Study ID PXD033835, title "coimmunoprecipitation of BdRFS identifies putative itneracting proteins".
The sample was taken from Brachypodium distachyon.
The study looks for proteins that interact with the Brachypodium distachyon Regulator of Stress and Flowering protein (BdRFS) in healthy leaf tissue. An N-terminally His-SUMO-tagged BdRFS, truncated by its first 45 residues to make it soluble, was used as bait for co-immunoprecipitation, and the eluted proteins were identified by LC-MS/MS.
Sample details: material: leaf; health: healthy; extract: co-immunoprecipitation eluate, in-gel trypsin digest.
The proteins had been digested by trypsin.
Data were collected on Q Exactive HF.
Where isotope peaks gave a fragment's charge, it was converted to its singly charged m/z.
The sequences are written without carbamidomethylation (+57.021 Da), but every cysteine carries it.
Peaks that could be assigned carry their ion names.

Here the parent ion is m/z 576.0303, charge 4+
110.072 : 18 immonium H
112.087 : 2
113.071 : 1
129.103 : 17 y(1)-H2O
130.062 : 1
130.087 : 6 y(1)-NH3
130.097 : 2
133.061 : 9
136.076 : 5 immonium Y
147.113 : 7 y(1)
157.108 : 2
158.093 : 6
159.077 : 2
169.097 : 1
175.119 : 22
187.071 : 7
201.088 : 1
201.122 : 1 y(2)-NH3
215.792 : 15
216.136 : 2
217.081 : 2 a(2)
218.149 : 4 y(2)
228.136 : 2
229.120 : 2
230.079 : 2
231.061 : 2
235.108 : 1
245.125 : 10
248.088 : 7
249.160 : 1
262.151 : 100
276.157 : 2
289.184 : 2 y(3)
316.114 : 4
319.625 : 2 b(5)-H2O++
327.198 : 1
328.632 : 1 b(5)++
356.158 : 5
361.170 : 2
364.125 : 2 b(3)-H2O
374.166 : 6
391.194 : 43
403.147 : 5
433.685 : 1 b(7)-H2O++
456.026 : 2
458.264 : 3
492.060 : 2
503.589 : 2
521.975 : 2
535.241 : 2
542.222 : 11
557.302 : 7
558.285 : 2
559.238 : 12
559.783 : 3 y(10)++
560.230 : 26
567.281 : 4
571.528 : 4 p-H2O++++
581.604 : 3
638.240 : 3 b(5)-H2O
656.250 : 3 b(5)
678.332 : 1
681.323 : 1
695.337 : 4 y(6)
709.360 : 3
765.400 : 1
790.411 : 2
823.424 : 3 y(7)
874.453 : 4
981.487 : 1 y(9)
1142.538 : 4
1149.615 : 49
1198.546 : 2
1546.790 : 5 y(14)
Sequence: EDHHHVESVLHSAKNEYAAK, probability 0.90
PTMs: none
Theoretical neutral mass: 2300.0934 Da
Error: -0.6 ppm
Intensity explained: 18%
Bond coverage: 9 of 19
From protein: Vacuolar ATP synthase subunit E (LOC100841638, A0A0Q3GCU2)
Protein positions: 137-156
Taxon: Brachypodium distachyon
Precursor neutral mass: 2300.092 Da
Residues whose order the peaks leave open: E1-H5, E7-L10, S12-A13, N15-Y17